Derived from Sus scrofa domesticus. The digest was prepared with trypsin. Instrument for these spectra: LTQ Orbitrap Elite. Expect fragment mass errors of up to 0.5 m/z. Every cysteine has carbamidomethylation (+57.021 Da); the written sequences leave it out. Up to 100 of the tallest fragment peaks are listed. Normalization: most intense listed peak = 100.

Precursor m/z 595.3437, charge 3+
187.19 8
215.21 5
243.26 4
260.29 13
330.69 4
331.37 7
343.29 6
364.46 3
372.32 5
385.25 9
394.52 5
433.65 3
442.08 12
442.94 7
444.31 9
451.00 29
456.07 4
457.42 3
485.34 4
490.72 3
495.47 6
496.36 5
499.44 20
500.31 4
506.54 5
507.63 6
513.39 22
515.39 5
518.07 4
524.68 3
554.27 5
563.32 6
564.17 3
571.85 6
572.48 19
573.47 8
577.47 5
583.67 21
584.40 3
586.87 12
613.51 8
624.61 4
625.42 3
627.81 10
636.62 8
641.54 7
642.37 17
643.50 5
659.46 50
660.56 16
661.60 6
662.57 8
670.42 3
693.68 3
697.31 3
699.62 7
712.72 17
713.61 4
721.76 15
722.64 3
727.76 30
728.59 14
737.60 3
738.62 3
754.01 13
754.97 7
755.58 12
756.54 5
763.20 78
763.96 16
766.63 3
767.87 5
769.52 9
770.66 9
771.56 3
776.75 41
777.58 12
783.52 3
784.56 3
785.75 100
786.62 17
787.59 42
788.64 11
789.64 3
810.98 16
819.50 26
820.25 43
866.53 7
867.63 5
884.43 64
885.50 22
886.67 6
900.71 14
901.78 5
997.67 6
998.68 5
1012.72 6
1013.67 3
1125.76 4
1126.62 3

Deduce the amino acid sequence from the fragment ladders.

Precursor (3+) at m/z 595.3437: neutral mass 1783.009 Da.

Series: y; read from: C-terminus; start: water plus a proton (19.018):
y2 260.29: +241.27 = perhaps K/Q + L/I (order unknown)
y3 331.37: +71.08 = A
y4 444.31: +112.94 = L/I
y5 572.48: +128.17 = K/Q
y6 659.46: +86.98 = S
y7 787.59: +128.13 = K/Q
y8 900.71: +113.12 = L/I
Gap between the last y ion and the whole peptide (MH+): 883.31 = a gap, left open

b ions in order from the N-terminus, measured from a proton (1.007):
b2 215.21: +214.20 = perhaps D + V, or L/I + T (order unknown)
b3 343.29: +128.08 = K/Q
b5 513.39: +170.10 = perhaps A + V, or G + L/I (order unknown)
b6 642.37: +128.98 = E
b7 755.58: +113.21 = L/I
b8 884.43: +128.85 = E
b9 997.67: +113.24 = L/I

Sequence with mass gaps: {214.20}(K/Q){170.10}ELEL(K/Q)S(K/Q)LA{241.27}. L = Leu or Ile.

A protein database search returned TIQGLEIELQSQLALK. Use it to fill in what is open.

214.20 = TI (calculated 214.132)
170.10 = GL (calculated 170.106)
241.27 = LK (calculated 241.179)
The whole peptide comes to 1783.009 Da, against 1783.009 measured.

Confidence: 99%
Assigned peaks: 785.75 -> y14++ | 763.20 -> b14++ | 884.43 -> b8 | 659.46 -> y6 | 787.59 -> y7 | 776.75 -> y14-H2O++ | 727.76 -> b13++ | 451.00 -> y8++ | 819.50 -> b15++ | 885.50 -> b8 13C | 513.39 -> b5 | 499.44 -> b9++ | 572.48 -> y5 | 642.37 -> b6 | 712.72 -> y13-H2O++ | 660.56 -> y6 13C | 721.76 -> y13++ | 900.71 -> y8 | 754.01 -> b14-H2O++ | 260.29 -> y2 | 755.58 -> b7 | 788.64 -> y7 13C | 444.31 -> y4 | 769.52 -> y7-H2O | 573.47 -> y5 13C | 187.19 -> a2 | 636.62 -> y11++ | 331.37 -> y3 | 866.53 -> b8-H2O | 997.67 -> b9 | 343.29 -> b3 | 643.50 -> b6 13C | 215.21 -> b2 | 515.39 -> y9++ | 756.54 -> b7 13C | 901.78 -> y8 13C | 243.26 -> y2-NH3